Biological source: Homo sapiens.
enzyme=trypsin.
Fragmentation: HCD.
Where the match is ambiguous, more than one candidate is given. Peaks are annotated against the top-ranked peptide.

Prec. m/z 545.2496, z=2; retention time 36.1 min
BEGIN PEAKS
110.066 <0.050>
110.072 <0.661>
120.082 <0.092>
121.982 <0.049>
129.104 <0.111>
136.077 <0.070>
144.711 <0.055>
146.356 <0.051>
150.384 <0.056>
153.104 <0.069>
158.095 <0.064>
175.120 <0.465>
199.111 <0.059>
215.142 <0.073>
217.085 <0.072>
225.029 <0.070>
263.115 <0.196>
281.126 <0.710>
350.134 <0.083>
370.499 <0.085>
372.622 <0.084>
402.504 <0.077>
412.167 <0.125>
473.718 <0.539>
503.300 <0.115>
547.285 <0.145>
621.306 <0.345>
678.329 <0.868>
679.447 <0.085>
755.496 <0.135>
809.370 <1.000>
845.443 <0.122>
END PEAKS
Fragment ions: 110.072 = Imm-H, 158.095 = y1-NH3+, 175.120 = y1+, 263.115 = b2-H2O+, 281.126 = b2+, 412.167 = b3+, 473.718 = y8++, 547.285 = y5+, 678.329 = y6+, 809.370 = y7+
ID: [+42.0106]-THMMSAVDR, probability 99%
PTMs: acetylation on the N-terminus
Elemental formula: C43H72N14O15S2
Calculated monoisotopic mass: 1088.4743 Da
Error: +9.5 ppm
Explained intensity: 70%
Source protein: Receptor-type tyrosine-protein phosphatase U (PTPRU, Q92729)
Position in protein: 800-808
Residues the ladder does not order: S5-D8